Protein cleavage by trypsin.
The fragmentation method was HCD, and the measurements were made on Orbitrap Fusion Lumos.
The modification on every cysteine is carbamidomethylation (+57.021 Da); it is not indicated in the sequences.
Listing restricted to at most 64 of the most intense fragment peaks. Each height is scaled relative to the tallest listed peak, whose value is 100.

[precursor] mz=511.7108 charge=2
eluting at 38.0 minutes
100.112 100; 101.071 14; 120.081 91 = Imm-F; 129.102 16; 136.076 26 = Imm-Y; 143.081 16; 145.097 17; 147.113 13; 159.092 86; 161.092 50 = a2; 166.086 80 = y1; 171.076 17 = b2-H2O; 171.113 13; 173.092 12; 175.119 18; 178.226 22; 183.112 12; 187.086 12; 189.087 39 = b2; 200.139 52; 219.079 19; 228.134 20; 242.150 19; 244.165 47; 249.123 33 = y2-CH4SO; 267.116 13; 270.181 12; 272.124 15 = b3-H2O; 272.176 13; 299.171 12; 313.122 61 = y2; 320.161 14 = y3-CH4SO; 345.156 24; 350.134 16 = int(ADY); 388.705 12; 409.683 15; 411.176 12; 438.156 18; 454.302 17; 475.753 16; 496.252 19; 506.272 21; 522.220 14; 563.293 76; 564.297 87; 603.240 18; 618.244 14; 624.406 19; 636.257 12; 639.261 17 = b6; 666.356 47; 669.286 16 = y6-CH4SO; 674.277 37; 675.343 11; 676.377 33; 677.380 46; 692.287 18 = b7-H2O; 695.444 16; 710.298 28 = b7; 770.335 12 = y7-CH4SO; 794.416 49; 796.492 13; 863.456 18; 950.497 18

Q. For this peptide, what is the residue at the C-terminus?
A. F (phenylalanine).

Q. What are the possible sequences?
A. TSTADYAM(+15.99)F - 99%

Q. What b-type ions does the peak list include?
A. b2, b6 and b7.